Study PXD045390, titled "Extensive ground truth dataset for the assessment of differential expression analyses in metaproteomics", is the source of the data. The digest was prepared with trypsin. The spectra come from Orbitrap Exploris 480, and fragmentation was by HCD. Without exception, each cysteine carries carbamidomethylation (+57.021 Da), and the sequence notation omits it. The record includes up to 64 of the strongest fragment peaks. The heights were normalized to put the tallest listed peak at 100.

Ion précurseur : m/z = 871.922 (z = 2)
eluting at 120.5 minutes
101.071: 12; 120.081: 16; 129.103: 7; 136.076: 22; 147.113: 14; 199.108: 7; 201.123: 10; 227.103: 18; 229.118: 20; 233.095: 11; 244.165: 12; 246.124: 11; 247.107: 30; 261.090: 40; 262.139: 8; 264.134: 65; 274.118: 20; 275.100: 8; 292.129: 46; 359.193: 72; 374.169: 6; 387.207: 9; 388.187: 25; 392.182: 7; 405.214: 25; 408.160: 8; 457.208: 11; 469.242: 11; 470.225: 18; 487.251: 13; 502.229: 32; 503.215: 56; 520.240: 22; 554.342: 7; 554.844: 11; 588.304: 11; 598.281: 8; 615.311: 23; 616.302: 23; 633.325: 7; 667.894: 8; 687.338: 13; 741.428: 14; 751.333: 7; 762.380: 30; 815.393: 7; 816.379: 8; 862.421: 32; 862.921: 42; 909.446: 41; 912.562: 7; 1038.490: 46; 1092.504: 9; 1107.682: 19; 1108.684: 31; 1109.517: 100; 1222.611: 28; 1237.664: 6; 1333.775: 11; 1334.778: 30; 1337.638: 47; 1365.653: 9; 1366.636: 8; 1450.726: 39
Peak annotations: 147.113 y1 +K; 262.139 y2 +D; 359.193 y3 +P; 487.251 y4 +Q; 615.311 y5 +Q; 762.380 y6 +F; 909.446 y7 +F; 1038.490 y8 +E; 1109.517 y9 +A; 1222.611 y10 +I; 1337.638 y11 +D; 1450.726 y12 +L; 292.129 b2 +QY; 405.214 b3 +L; 520.240 b4 +D; 633.325 b5 +I; 129.103 y1-18; 469.242 y4-18; 470.225 y4-17; 598.281 y5-17; 1092.504 y9-17; 274.118 b2-18; 275.100 b2-17; 387.207 b3-18; 388.187 b3-17; 502.229 b4-18; 503.215 b4-17; 616.302 b5-17; 687.338 b6-17; 815.393 b7-18; 816.379 b7-17; 1365.653 b11-18; 1366.636 b11-17; 101.071 a1; 264.134 a2; 862.421 precursor-18^2+; 201.123 int. LD-28; 229.118 int. LD; 392.182 int. YLD; 120.081 Imm-F; 136.076 Imm-Y; 862.921 precursor-18^2+ M+1
Putative peptide: QYLDIAEFFQQPDK picked at isotope +1
Confidence in the match: high
Mods: none
Neutral mass: 1741.829 Da (M+1 peak)
Order not fixed by the main ion series: Q1-Y2